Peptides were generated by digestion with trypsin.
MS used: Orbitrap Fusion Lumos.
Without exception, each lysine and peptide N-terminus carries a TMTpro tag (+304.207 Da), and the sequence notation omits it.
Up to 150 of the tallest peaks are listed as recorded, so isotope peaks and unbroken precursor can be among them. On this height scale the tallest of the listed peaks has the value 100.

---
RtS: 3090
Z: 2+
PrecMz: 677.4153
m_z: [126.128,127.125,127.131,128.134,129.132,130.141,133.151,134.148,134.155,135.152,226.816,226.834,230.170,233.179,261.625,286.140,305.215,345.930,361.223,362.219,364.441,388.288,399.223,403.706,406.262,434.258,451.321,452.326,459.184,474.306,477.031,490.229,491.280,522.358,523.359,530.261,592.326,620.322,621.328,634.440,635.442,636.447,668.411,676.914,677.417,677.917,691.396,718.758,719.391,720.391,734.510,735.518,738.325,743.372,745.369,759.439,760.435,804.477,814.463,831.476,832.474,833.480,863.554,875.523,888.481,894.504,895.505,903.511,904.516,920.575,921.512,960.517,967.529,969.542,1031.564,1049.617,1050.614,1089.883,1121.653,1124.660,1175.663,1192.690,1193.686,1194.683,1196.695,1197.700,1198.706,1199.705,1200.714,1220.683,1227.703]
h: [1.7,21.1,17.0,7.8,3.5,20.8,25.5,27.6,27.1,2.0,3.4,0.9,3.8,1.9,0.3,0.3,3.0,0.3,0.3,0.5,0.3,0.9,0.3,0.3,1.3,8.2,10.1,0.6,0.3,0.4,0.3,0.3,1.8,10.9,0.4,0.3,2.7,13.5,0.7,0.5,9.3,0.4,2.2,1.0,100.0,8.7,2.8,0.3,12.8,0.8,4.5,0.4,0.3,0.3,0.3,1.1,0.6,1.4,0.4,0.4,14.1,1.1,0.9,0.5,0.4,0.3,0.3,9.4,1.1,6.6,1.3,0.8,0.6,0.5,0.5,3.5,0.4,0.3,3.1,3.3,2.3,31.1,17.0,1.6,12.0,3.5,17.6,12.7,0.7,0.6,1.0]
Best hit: EGEVLAK
Conf.: 99%
Molecular formula: C48[13C]14H106N10[15N]4O18
Mass error: -0.0 ppm
Matched intensity: 74%
Cleavages seen: 6 of 6
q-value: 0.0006
Observed mass: 1352.816 Da
Peak labels:
ion	m/z
reporter ion	126.13
reporter ion	127.13
reporter ion	127.13
reporter ion	128.13
reporter ion	129.13
reporter ion	130.14
reporter ion	133.15
reporter ion	134.15
reporter ion	134.16
reporter ion	135.15
internal GEV	286.14
tag ion	305.22
internal GEVL	399.22
a1+	406.26
b1+	434.26
y1+	451.32
y1+ M+1	452.33
b2+	491.28
y2+	522.36
y2+ M+1	523.36
a3+	592.33
b3+	620.32
b3+ M+1	621.33
y3+	635.44
y3+ M+1	636.45
precursor-H2O++	668.41
precursor++	677.42
precursor++ M+1	677.92
a4+	691.40
b4+	719.39
b4+ M+1	720.39
y4+	734.51
y4+ M+1	735.52
a5+	804.48
b5-H2O+	814.46
b5+	832.47
b5+ M+1	833.48
y5+	863.55
a6+	875.52
b6+	903.51
b6+ M+1	904.52
y6+	920.58